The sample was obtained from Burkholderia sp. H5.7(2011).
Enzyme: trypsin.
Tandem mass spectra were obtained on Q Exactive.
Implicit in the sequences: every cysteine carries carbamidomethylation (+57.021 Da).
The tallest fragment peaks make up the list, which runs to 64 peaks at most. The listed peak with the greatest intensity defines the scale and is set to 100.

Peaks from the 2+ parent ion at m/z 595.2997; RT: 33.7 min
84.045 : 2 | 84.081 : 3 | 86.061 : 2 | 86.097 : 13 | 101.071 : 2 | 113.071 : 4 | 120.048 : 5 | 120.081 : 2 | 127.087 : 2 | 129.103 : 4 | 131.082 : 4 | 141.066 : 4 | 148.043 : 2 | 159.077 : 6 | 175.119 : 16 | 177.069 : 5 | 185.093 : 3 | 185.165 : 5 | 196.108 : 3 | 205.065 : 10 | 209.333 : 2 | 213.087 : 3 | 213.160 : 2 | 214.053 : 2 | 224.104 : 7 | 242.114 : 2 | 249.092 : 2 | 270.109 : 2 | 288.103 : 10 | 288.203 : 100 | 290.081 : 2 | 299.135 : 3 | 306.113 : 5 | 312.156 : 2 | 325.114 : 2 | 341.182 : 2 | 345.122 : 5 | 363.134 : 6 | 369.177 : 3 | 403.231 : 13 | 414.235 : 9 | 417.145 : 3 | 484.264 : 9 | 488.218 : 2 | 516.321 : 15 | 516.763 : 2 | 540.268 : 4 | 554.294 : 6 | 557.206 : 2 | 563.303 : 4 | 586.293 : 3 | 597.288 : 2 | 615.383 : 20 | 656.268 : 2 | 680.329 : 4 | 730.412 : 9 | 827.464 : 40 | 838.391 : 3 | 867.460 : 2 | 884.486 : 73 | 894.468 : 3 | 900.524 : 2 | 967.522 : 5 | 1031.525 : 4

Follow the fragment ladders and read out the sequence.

The precursor ion at m/z 595.2997 carries charge 2+, so its neutral mass is 1188.585 Da.

y series, read from the C-terminus, beginning at water plus a proton (19.018):
y1 175.119: +156.101 = R
y2 288.203: +113.084 = L/I
y3 403.231: +115.028 = D
y5 615.383: +212.152 = tentatively L/I + V, order unknown
y6 730.412: +115.029 = D
y7 827.464: +97.052 = P
y8 884.486: +57.022 = G
y9 1031.525: +147.039 = M(+15.99)
The gap from the last y ion to the whole peptide (MH+) is 158.07, which corresponds to tentatively A + S, or G + T, order unknown

b ions read from the N-terminal end; the starting point is a proton (1.007):
b2 159.077: +158.070 = tentatively A + S, or G + T, order unknown
b3 306.113: +147.036 = M(+15.99)
b4 363.134: +57.021 = G

Together the steps give [158.070]M[Oxidation]GPD[212.152]DLR, with each open stretch written as its mass. Each L may be isoleucine.

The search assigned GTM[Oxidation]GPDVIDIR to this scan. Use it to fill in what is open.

158.070: GT, 158.069 by calculation
212.152: VI, 212.152 by calculation
The peptide's calculated mass is 1188.581 Da.

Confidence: secure, 99%
Ion assignments:
86.097 immonium L/I
131.082 a2+
141.066 b2-H2O+
159.077 b2+
175.119 y1+
177.069 int. M[Oxidation]G-CO
185.093 int. PD-CO
185.165 int. VI-CO
205.065 int. M[Oxidation]G
213.087 int. PD
213.160 int. VI
242.114 b3-CH4SO+
249.092 int. TM[Oxidation]
270.109 int. GPD
288.103 b3-H2O+
288.203 y2+
299.135 b4-CH4SO+
306.113 b3+
312.156 int. PDV
345.122 b4-H2O+
363.134 b4+
369.177 int. GPDV
403.231 y3+
414.235 y7++
417.145 int. M[Oxidation]GPD
540.268 int. PDVID
557.206 b6-H2O+
563.303 precursor-CH4SO++
586.293 precursor-H2O++
615.383 y5+
656.268 b7-H2O+
730.412 y6+
827.464 y7+
838.391 b9-CH4SO+
867.460 y8-NH3+
884.486 y8+
967.522 y9-CH4SO+
1031.525 y9+